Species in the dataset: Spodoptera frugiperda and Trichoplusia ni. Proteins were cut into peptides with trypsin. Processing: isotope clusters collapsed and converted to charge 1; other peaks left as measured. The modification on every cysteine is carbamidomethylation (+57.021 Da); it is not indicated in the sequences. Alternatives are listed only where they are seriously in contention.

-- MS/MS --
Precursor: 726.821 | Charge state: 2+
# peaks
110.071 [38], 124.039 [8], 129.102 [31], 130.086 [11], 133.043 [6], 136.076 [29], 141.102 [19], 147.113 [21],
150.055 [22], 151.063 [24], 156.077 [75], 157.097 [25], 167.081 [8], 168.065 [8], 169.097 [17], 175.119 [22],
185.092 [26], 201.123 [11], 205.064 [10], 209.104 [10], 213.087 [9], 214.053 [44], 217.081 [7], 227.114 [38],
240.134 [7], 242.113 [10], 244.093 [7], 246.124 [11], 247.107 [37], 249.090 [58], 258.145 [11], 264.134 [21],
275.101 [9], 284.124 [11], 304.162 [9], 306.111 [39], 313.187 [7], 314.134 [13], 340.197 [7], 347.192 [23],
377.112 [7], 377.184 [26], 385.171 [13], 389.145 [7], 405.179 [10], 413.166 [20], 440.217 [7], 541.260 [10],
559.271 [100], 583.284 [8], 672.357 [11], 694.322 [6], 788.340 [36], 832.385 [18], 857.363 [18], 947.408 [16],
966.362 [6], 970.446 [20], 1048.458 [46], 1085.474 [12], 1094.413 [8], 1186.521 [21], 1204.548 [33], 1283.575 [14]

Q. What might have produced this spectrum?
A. TM[Oxidation]GVTDCLPDAEK [99%]

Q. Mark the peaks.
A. y5 = 559.271, b2 = 249.090, y9 = 1048.458, b3 = 306.111, y11 = 1204.548, y1-18 = 129.102, b2-64 = 185.092, a4 = 377.184, y3 = 347.192, y1 = 147.113, int. PDAE = 413.166, y7 = 832.385, y8 = 947.408, y6 = 672.357, y1-17 = 130.086, int. PDA = 284.124, y2-18 = 258.145, y5-18 = 541.260, b3-64 = 242.113, b4 = 405.179, int. DCL = 389.145, int. TDC = 377.112, C(cam) immonium = 133.043

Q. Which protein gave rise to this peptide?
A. Nucleosome-remodeling factor subunit NURF301 isoform X1 (LOC118267336, A0A9R0D1U6, Spodoptera frugiperda), residues 396 to 408; the same sequence is also encoded elsewhere (other genes: 2).

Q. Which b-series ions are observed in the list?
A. b2, b3 and b4.